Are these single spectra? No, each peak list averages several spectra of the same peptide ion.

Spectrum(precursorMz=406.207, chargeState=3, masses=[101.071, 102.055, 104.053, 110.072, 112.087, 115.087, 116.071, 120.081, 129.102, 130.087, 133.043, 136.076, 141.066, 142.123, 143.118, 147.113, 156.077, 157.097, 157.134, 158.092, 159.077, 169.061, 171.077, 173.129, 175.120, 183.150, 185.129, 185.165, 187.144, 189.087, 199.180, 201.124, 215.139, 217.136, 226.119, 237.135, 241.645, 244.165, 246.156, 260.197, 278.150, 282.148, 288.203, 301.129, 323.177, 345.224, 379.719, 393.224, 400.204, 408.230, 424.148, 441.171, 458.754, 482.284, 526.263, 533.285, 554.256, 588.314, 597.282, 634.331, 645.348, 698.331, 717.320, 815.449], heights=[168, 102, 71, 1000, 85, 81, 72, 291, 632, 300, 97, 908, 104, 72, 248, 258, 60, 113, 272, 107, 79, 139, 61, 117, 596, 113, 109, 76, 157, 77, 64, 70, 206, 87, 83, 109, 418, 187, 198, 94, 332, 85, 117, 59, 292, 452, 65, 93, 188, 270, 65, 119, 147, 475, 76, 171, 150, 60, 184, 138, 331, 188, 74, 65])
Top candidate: QGDTGLYHVAR (confident)
Modified residues: none
Monoisotopic mass: 1215.5996 Da
Explained intensity: 54%
From protein: tRNA-dihydrouridine(16) synthase (dusC, P33371)
Protein positions: 262-272
Residues whose order the peaks leave open: Q1-D3
Assignments: 101.071 = a1; 110.072 = immonium H; 112.087 = immonium R-NH3; 136.076 = immonium Y; 141.066 = int(TG-H2O); 158.092 = a2; 159.077 = int(TG); 169.061 = b2-NH3; 175.120 = y1; 237.135 = int(HV); 241.645 = y4++; 246.156 = y2; 301.129 = int(YH); 323.177 = y5++; 345.224 = y3; 379.719 = y6++; 400.204 = parent-H2O+++; 408.230 = y7++; 441.171 = b5-H2O; 458.754 = y8++; 482.284 = y4; 554.256 = b6-H2O; 645.348 = y5; 717.320 = b7-H2O; 815.449 = y7

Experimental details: The specimen is from Escherichia coli. Acquired with HCD fragmentation.